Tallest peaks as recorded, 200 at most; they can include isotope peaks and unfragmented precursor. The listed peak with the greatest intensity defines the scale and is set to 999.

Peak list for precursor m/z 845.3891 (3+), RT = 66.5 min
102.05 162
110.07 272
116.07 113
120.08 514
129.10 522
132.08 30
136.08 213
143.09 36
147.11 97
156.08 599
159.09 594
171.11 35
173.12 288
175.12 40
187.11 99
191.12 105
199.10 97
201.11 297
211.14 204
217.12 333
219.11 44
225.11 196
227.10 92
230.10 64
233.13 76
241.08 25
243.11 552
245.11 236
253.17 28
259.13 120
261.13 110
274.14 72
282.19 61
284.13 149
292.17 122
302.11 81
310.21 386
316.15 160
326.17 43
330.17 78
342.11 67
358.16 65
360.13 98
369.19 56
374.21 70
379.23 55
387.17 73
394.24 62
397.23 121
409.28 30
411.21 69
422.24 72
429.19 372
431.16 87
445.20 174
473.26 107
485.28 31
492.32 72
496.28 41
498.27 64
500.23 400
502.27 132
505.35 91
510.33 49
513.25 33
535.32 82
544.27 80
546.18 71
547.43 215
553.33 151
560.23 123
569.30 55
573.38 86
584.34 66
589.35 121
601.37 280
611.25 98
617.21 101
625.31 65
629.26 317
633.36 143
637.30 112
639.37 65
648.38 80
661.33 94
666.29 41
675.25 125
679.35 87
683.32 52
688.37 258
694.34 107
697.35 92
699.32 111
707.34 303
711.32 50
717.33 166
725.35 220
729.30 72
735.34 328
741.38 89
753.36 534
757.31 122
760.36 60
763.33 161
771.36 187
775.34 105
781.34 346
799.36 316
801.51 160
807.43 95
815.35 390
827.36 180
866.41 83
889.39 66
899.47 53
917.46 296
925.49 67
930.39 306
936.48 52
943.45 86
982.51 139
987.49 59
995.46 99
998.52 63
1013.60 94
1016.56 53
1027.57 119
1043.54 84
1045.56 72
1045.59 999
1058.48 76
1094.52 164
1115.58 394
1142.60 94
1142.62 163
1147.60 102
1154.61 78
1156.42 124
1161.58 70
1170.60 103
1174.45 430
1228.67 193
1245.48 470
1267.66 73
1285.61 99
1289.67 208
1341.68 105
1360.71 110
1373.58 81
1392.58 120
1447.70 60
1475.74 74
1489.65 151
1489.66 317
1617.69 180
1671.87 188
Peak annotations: 102.05 [Imm-E], 110.07 [Imm-H], 120.08 [Imm-F], 136.08 [Imm-Y], 156.08 [y1], 159.09 [Imm-W], 243.11 [y2], 292.17 [b2], 330.17 [internal SIE], 358.16 [internal IED], 374.21 [internal YPI], 387.17 [internal WEA], 429.19 [y3], 431.16 [internal DWE], 485.28 [b4-NH3], 500.23 [y4], 510.33 [internal PIVSI], 584.34 [b5-NH3], 601.37 [b5], 611.25 [y5-H2O], 629.26 [y5], 639.37 [internal PIVSIE], 815.35 [y6], 930.39 [y7], 1045.56 [b9], 1142.60 [b10], 1156.42 [y9-H2O], 1174.45 [y9], 1245.48 [y10], 1289.67 [b11], 1360.71 [b12]
First choice: KYPIVSIEDPFAEDDWEAWSH (confidence 99%)
Mods: none; Chemical formula: C118H160N26O37; Precursor error: +0.7 ppm; Explained intensity: 30%; Bonds covered: 13 of 20; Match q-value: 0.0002; Residues the ladder does not order: K1-Y2, P3-V5, S6-D9, E13-D14

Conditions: Enzyme used for proteolysis: trypsin.